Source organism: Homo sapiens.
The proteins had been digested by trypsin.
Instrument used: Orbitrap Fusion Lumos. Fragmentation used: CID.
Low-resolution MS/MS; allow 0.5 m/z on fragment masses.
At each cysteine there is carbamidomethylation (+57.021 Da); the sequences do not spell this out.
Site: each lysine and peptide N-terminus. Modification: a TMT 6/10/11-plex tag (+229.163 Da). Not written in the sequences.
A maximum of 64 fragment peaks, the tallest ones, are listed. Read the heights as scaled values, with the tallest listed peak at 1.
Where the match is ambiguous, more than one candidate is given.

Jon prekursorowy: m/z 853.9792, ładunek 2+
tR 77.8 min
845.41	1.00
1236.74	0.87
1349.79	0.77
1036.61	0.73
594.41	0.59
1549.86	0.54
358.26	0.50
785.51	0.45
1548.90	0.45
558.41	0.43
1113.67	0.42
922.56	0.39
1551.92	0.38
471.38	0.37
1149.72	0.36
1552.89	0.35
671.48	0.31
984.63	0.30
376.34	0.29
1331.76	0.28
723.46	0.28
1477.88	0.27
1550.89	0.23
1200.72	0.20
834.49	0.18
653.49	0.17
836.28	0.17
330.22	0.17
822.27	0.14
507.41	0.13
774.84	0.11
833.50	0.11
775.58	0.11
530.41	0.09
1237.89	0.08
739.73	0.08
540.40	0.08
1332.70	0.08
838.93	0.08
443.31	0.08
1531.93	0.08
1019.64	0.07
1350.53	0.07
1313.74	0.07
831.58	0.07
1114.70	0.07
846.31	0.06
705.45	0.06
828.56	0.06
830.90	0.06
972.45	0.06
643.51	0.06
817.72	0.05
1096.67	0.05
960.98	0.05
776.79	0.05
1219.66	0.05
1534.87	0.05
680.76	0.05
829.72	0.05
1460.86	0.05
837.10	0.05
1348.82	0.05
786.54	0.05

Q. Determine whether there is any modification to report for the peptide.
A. Nope.

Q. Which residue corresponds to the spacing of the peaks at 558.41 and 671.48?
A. The gap comes to 113.07. The residue that fits is leucine or isoleucine (L/I), residue mass 113.08.

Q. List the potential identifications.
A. QLSLNAQESMK
Probability: 0.99
Also possible: -

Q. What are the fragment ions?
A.
* 330.22 = a1
* 358.26 = b1
* 376.34 = y1
* 443.31 = a2
* 471.38 = b2
* 507.41 = y2
* 530.41 = a3
* 540.40 = b3-18
* 558.41 = b3
* 594.41 = y3
* 643.51 = a4
* 653.49 = b4-18
* 671.48 = b4
* 705.45 = y4-18
* 723.46 = y4
* 785.51 = b5
* 786.54 = b5 iso1
* 828.56 = a6
* 833.50 = y5-18
* 834.49 = y5-17
* 845.41 = p-18^2+
* 922.56 = y6
* 984.63 = b7
* 1019.64 = y7-17
* 1036.61 = y7
* 1096.67 = b8-17
* 1113.67 = b8
* 1114.70 = b8 iso1
* 1149.72 = y8
* 1200.72 = b9
* 1219.66 = y9-17
* 1236.74 = y9
* 1237.89 = y9 iso1
* 1313.74 = b10-18
* 1331.76 = b10
* 1332.70 = b10 iso1
* 1349.79 = y10

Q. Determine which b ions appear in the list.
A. b1, b2, b3, b4, b5, b7, b8, b9 and b10.

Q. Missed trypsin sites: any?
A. No.